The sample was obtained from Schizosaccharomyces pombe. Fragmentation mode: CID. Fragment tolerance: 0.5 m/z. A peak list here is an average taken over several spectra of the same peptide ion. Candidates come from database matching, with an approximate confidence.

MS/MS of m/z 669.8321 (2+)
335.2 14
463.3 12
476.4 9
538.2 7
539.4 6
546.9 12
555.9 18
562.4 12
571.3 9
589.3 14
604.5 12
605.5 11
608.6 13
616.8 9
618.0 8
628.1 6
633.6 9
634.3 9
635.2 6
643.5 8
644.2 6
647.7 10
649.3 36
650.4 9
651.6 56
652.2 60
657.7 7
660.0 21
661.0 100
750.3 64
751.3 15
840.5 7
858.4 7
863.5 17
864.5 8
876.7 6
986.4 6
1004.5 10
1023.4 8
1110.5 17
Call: IDSC[+57.0215]LTSVQSTK (99%)
Modifications: carbamidomethylation on C4
Molecular formula: C54H95N15O22S
Theoretical neutral mass: 1337.6497 Da
Intensity explained: 61%
Protein: Uncharacterized protein C1739.04c (SPCC1739.04c, O74466)
Protein positions: 170-181
Marked peaks:
335.2,y3
463.3,y4
562.4,y5
649.3,y6
750.3,y7
863.5,y8
1023.4,y9
1110.5,y10
555.9,y10++
476.4,b4
589.3,b5
1004.5,b9
546.9,y10-H2O++
604.5,y11-H2O++
571.3,b5-H2O
858.4,b8-H2O
986.4,b9-H2O
661.0,p-H2O++
650.4,y6 13C
751.3,y7 13C
864.5,y8 13C